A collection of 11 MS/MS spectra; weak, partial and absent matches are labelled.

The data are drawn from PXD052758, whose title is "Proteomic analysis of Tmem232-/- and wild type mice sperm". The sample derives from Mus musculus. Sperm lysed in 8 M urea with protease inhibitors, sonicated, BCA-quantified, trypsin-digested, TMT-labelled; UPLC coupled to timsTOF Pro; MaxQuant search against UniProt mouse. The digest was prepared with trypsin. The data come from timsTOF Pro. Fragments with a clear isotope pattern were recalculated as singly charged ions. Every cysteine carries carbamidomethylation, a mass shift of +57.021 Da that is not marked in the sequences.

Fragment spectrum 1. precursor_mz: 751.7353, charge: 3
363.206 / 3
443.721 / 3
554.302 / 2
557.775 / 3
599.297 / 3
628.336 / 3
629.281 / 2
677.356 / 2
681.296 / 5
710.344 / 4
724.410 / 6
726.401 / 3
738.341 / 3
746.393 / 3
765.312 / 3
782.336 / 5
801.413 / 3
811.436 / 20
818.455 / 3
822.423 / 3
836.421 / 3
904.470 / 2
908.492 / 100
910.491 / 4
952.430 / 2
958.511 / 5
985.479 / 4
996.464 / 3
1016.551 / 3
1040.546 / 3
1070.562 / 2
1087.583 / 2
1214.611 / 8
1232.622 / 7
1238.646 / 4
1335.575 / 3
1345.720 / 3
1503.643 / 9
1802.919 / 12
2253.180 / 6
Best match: [Gln->pyro-Glu]-QLLLNSNHIDTLPSGLEHLR
Reliability: high, 90%
Could also be: none
Interpreted peaks: 554.30 -> y(4); 724.41 -> y(6); 811.44 -> y(7); 908.49 -> y(8); 801.41 -> y(14)^2; 1802.92 -> y(16); 958.51 -> y(17)^2; 1016.55 -> b(9); 1232.62 -> b(11); 1345.72 -> b(12); 836.42 -> y(15)-NH3^2; 443.72 -> b(8)-NH3^2; 557.78 -> b(10)-NH3^2; 1214.61 -> b(11)-H2O; 2253.18 -> p

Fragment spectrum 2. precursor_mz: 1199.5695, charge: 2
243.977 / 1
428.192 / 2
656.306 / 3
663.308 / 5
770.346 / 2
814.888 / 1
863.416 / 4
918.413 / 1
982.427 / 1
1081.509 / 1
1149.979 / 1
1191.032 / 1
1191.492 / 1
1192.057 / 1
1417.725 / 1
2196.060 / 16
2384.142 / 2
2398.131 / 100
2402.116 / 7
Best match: MAPQLDNPDSPQQISISNSEAR
Reliability: high, 90%
Could also be: none
Interpreted peaks: 663.31 -> y(6); 863.42 -> y(8); 814.89 -> y(15)^2; 2196.06 -> y(20); 428.19 -> b(4); 656.31 -> b(6); 770.35 -> b(7); 982.43 -> b(9); 1191.03 -> p-NH3^2; 2398.13 -> p

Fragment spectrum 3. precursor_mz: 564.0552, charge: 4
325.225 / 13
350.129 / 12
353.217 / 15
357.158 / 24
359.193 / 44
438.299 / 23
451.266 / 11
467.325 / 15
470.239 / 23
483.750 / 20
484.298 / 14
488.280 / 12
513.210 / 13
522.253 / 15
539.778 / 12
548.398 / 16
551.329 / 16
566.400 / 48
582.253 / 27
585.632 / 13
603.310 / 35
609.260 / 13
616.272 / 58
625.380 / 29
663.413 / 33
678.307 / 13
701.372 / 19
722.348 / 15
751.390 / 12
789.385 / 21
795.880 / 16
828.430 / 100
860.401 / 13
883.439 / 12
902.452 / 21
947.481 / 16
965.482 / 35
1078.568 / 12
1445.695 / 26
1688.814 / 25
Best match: LKKPVPFSDYIHPVCLPDK
Reliability: high, 90%
Could also be: none
Interpreted peaks: 359.19 -> y(3); 828.43 -> y(7); 965.48 -> y(8); 1078.57 -> y(9); 722.35 -> y(12)^2; 795.88 -> y(13)^2; 566.40 -> b(5); 947.48 -> y(8)-H2O; 357.16 -> int(PVC); 470.24 -> int(PVCL)

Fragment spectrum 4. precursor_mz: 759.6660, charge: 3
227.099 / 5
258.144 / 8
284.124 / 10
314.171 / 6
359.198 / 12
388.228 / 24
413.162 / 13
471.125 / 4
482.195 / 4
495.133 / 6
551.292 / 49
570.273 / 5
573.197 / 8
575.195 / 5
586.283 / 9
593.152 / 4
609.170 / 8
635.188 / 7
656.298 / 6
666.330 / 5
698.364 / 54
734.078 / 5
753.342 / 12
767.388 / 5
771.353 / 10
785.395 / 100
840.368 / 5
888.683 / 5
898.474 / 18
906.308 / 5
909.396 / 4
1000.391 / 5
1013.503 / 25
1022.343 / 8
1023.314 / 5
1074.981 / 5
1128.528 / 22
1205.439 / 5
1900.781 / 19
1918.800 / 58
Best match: SVATPEGECSMDDLSFYVNR
Reliability: very high, 99%
Could also be: none
Interpreted peaks: 388.23 -> y(3); 551.29 -> y(4); 698.36 -> y(5); 785.40 -> y(6); 898.47 -> y(7); 1013.50 -> y(8); 1128.53 -> y(9); 1918.80 -> y(16); 258.14 -> b(3); 359.20 -> b(4); 771.35 -> b(8); 767.39 -> y(6)-H2O; 1900.78 -> y(16)-H2O; 753.34 -> b(8)-H2O; 1000.39 -> b(10)-H2O; 284.12 -> int(PEG); 573.20 -> int(PEGEC)

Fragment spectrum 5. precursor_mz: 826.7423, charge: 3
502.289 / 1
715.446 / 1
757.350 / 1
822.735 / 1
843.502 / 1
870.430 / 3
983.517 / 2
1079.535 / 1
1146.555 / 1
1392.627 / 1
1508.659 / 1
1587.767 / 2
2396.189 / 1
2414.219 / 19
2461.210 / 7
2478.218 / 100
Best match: TRPEFYLNSHM[Oxidation]DQQGVISAIR
Reliability: low, 60%
Could also be: none of these [low, 40%]
Interpreted peaks: 715.45 -> y(7); 843.50 -> y(8); 1392.63 -> b(11); 2478.22 -> p

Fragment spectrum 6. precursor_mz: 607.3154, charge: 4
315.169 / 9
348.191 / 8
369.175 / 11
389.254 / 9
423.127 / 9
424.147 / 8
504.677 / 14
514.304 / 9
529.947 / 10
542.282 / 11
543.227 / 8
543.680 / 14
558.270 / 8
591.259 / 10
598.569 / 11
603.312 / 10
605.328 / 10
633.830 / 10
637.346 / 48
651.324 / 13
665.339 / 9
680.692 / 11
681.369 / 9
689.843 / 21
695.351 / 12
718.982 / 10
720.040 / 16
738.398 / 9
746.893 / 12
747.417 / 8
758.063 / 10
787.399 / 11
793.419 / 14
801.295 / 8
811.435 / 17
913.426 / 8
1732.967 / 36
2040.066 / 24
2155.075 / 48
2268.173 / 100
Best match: GTIDCFLKIYRHEGVPAFFR
Reliability: high, 90%
Could also be: none
Interpreted peaks: 637.35 -> y(5); 1732.97 -> y(14); 2040.07 -> y(16); 680.69 -> y(16)^3; 2155.08 -> y(17); 2268.17 -> y(18); 369.18 -> b(4)-H2O; 389.25 -> int(FLK)

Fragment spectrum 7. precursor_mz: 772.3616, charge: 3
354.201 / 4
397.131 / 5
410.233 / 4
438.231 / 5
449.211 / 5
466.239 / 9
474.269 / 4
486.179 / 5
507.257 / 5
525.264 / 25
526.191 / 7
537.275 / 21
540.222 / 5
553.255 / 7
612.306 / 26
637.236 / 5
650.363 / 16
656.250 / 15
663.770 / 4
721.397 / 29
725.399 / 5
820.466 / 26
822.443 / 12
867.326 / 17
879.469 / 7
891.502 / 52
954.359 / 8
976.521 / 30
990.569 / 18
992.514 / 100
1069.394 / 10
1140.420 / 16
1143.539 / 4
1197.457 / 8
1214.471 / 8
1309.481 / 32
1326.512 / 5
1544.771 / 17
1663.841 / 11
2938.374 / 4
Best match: HAAEMDPDSDAGQVAVALAYQR
Reliability: very high, 99%
Could also be: none
Interpreted peaks: 466.24 -> y(3); 537.28 -> y(4); 650.36 -> y(5); 721.40 -> y(6); 820.47 -> y(7); 891.50 -> y(8); 990.57 -> y(9); 540.22 -> b(5); 867.33 -> b(8); 954.36 -> b(9); 1069.39 -> b(10); 1140.42 -> b(11); 449.21 -> y(3)-NH3; 637.24 -> b(6)-H2O; 526.19 -> b(10)-H2O^2; 486.18 -> int(PDSDA)

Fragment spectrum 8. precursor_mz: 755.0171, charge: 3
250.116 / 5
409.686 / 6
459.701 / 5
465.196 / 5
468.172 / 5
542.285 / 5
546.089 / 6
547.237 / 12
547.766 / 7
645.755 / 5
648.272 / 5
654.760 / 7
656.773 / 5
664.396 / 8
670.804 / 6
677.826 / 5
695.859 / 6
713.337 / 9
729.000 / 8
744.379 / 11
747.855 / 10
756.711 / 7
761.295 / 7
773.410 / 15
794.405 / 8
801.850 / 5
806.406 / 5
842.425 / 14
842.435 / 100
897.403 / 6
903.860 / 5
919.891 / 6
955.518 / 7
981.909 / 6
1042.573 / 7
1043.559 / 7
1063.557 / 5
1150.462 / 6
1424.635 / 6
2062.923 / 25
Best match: SLSM[Oxidation]CGHVGFESLPDQLVDR
Reliability: high, 90%
Could also be: none
Interpreted peaks: 842.44 -> y(7); 955.52 -> y(8); 806.41 -> y(14)^2; 2062.92 -> y(18); 654.76 -> b(12)^2; 645.76 -> b(12)-H2O^2

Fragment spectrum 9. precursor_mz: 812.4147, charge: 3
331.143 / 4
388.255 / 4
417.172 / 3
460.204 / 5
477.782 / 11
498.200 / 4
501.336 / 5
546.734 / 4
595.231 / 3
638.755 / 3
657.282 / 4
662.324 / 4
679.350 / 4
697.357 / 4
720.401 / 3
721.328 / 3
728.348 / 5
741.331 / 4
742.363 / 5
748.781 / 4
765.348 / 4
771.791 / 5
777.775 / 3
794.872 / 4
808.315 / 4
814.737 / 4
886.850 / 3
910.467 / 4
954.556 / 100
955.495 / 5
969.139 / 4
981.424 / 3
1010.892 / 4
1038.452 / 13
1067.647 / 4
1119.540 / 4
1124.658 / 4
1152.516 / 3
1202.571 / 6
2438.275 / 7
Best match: DGSTVM[Oxidation]LGGFGLCGIPENLIGALK
Reliability: high, 90%
Could also be: none
Interpreted peaks: 388.26 -> y(4); 501.34 -> y(5); 954.56 -> y(9); 477.78 -> y(9)^2; 1067.65 -> y(10); 1124.66 -> y(11); 460.20 -> b(5); 981.42 -> b(10); 1038.45 -> b(11); 331.14 -> int(GLC)

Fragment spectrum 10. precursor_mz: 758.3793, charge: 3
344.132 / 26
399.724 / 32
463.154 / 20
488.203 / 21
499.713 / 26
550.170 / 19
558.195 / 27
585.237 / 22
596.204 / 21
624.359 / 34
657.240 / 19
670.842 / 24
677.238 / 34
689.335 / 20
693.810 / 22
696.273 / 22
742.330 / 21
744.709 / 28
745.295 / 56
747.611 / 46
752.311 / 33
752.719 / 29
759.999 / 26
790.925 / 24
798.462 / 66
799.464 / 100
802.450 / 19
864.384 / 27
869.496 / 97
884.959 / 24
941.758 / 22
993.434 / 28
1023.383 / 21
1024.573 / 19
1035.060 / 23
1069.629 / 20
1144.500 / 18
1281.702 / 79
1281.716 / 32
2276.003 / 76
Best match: AVDDSYNVQPDTVAPIWNLR
Reliability: high, 90%
Could also be: none
Interpreted peaks: 798.46 -> y(6); 869.50 -> y(7); 1069.63 -> y(9); 1281.70 -> y(11); 488.20 -> b(5); 864.38 -> b(8); 884.96 -> y(15)-NH3^2; 752.72 -> p-NH3^3; 624.36 -> int(PIWNL)

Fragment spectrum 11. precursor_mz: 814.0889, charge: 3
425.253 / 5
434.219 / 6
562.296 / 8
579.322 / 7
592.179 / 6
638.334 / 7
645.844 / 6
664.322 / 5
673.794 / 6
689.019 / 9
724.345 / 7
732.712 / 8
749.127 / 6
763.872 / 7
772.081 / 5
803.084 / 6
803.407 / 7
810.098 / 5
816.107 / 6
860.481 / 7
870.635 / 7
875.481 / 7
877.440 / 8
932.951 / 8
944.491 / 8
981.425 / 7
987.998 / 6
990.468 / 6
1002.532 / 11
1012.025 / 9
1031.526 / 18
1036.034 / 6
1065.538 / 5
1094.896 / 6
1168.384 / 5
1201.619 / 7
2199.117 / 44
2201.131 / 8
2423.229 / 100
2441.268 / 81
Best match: QLHSLQGQVYHFQDVLLQMR
Reliability: high, 90%
Could also be: none
Interpreted peaks: 434.22 -> y(3); 1002.53 -> y(8); 988.00 -> y(16)^2; 1031.53 -> y(17)^2; 2199.12 -> y(18); 579.32 -> b(5); 562.30 -> b(5)-NH3